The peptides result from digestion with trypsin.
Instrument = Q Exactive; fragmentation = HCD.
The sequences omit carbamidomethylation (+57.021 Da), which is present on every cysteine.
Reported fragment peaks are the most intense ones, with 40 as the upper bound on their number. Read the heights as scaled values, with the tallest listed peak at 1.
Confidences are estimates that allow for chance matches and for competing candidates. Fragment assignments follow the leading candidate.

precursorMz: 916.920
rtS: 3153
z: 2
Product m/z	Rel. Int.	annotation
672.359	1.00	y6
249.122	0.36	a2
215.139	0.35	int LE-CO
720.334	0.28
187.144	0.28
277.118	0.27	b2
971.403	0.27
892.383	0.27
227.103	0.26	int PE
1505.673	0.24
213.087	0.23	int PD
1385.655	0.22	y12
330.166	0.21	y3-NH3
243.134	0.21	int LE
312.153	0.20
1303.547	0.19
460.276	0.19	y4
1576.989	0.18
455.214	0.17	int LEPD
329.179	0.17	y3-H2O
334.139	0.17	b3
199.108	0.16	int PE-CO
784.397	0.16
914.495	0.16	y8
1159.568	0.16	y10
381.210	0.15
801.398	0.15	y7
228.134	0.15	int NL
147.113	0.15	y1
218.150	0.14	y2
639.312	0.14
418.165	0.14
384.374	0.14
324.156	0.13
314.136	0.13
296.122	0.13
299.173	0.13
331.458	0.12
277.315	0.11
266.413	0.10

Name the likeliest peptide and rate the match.
- FEGNPEMNLEPDLEAK (99%)

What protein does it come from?
Alanine--tRNA ligase (ALA1, A0A175W3M3), residues 231 to 246.

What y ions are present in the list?
y1, y2, y4, y6, y7, y8, y10 and y12.

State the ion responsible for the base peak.
What appears at m/z 672.359 is y6, namely the last 6 residues (PDLEAK), charge 1+.